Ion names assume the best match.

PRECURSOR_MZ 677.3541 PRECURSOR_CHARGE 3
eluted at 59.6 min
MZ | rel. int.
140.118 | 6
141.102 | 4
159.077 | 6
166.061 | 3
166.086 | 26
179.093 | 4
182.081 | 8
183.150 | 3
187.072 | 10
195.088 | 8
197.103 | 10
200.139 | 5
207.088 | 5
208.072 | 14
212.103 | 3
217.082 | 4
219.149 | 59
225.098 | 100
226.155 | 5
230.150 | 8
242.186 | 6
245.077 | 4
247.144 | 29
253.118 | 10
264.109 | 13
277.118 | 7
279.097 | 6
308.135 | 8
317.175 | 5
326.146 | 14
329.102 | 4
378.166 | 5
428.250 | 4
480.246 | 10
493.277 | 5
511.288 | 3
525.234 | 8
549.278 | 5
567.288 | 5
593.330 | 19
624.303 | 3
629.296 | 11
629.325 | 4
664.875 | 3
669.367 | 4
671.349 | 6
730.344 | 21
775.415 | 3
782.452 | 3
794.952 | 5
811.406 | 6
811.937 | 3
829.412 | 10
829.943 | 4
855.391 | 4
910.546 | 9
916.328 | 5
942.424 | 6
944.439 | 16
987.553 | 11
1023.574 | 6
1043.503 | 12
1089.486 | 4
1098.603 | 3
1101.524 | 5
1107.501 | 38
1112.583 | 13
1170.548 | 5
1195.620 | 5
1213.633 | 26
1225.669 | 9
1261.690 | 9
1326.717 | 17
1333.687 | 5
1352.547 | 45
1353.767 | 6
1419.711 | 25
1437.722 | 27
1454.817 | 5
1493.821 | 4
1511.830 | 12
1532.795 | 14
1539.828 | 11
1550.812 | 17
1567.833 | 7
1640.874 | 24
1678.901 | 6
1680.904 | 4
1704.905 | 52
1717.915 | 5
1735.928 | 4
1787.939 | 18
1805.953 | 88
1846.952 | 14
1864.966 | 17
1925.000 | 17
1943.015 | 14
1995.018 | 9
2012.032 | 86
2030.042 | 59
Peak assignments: y1 +F (166.086), y4 +KGE (480.246), y5 +L (593.330), y11 (1261.690), y15 (1704.905), y16 +T (1805.953), y17 +H (1943.015), b2 +SH (225.098), b3 +T (326.146), b13 (1437.722), b14 +L (1550.812), b15 +K (1678.901), b16 +G (1735.928), b17 +E (1864.966), y2-H2O (277.118), y16-H2O (1787.939), y17-H2O (1925.000), b2-H2O (207.088), b3-H2O (308.135), b13-H2O (1419.711), b14-H2O (1532.795), b16-H2O (1717.915), b17-H2O (1846.952), a2 (197.103), p-H2O+++ (671.349), p (2030.042), internal LKGE (428.250)
Putative peptide: SHTGSWIGLRNLDLKGEF (prob. 0.99)
Monoisotopic mass: 2029.0381 Da
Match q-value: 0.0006
Protein match: Low affinity immunoglobulin epsilon Fc receptor (FCER2, P06734)
Residues: 215-232
Organism: Homo sapiens
Measured neutral mass: 2029.040 Da
Likely also present: FVYDVTKM[+15.9949]TSF [z=2] - b2 (247.144), y2 (253.118), b4 (525.234), b5 (624.303), y5 (629.296), y6 (730.344), y7 (829.412), y8 (944.439), b9 (1101.524), y9 (1107.501)

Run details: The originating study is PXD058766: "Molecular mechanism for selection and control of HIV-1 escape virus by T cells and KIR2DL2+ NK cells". Species in the dataset: Homo sapiens and Human immunodeficiency virus 1. Conditions of this sample: strain: CD4.221-C*12:02; material: B lymphoblastoid cells; treatment: HIV-1 NL4-3 PolV472A infection; genotype: virus Pol V472A mutant; time: 3 days post infection; extract: HLA class I peptides (W6/32 immunoprecipitation); fraction: even fraction pool. Note that the peptides were measured with no protease digestion. Measured on Q Exactive HF.